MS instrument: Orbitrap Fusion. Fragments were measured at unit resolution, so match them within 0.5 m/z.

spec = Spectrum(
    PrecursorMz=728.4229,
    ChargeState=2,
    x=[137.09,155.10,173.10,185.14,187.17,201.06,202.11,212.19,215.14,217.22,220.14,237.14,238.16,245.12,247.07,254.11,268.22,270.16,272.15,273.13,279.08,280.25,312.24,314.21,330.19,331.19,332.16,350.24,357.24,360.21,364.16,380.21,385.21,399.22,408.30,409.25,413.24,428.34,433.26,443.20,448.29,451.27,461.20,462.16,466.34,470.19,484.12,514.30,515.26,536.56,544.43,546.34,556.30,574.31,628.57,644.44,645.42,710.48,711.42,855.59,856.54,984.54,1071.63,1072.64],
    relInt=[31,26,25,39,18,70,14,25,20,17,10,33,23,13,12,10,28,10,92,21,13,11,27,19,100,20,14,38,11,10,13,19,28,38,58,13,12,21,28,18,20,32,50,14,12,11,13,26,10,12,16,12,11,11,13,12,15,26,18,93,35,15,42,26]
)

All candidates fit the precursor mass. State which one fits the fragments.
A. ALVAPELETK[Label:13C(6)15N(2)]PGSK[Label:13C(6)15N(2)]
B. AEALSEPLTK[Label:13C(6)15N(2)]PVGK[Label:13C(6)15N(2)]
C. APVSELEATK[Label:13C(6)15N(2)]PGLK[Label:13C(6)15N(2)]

B - AEALSEPLTK[Label:13C(6)15N(2)]PVGK[Label:13C(6)15N(2)]. Count of matched b and y ions: 2 for A, 15 for B and 4 for C.

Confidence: 99%
Annotation: y1 +K[Label:13C(6)15N(2)] 155.10; y2 +G 212.19; y4 +PV 408.30; y5 +K[Label:13C(6)15N(2)] 544.43; y6 +T 645.42; y8 +PL 855.59; y8^2+ 428.34; y9 +E 984.54; y10 +S 1071.63; y10^2+ 536.56; y12^2+ +AL 628.57; b2 +AE 201.06; b3 +A 272.15; b4 +L 385.21; y1-H2O 137.09; b3-H2O 254.11; a2 173.10; a4 357.24; y4 13C 409.25; y8 13C 856.54; y10 13C 1072.64